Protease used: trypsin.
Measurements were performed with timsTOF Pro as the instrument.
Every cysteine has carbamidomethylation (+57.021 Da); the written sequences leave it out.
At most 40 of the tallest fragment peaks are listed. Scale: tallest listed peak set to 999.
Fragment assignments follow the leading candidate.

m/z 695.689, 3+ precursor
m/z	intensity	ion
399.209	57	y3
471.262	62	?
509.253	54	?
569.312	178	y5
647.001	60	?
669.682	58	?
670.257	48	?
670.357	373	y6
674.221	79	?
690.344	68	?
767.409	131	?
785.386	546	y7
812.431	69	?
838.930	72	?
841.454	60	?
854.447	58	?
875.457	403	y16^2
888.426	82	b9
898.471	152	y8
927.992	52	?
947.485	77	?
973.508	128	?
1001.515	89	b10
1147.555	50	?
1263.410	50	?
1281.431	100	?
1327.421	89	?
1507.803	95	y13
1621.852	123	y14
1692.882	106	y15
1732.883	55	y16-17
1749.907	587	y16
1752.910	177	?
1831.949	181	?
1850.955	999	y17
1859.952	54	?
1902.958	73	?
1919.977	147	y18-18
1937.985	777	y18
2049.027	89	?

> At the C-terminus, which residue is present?
R (arginine).

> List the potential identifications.
#1 FSTGANRPGIWIDTGIHSR (0.99)